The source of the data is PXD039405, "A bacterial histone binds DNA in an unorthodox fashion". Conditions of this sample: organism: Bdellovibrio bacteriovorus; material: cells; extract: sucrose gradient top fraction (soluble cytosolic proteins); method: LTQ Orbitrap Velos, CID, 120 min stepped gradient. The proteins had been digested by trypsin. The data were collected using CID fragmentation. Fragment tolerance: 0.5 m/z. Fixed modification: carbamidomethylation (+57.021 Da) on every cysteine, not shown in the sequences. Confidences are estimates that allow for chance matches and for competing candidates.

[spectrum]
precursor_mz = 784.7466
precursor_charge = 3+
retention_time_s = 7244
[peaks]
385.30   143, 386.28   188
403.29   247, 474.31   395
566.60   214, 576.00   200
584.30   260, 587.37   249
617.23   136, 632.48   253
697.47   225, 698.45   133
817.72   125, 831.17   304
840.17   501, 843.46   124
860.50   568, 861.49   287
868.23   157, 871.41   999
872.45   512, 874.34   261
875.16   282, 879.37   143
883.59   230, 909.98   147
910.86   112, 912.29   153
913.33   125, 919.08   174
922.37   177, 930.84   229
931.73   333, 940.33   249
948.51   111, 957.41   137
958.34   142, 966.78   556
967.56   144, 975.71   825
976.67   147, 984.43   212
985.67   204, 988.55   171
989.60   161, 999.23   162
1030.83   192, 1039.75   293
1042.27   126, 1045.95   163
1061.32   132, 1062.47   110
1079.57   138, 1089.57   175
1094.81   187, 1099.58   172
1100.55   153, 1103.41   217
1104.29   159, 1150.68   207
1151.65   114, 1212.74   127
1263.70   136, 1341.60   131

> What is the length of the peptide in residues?
Number of residues: 20.

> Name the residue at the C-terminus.
K, that is, lysine.

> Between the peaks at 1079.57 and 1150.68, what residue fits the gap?
For a gap of 71.11, the match is alanine (A), with residue mass 71.04.

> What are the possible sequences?
#1 EYSRETLSLALTQWSLAQQK, probability 0.99

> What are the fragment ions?
b17^2 975.71, y7 860.50, b17-H2O^2 966.78, b14^2 840.17, y4 474.31, b14-H2O^2 831.17, b18^2 1039.75, b11^2 632.48, b16^2 940.33, y5 587.37, y3 403.29, b15^2 883.59, b10 1150.68, b10^2 576.00, y18^2 or b18-H2O^2 1030.83, y3-NH3 386.28, y9 1089.57, y8 988.55, y3-H2O 385.30, b9 1079.57, b11 1263.70, y7-NH3 843.46, b10 M+1 1151.65, b8-H2O 948.51

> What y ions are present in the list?
y3, y4, y5, y7, y8 and y9.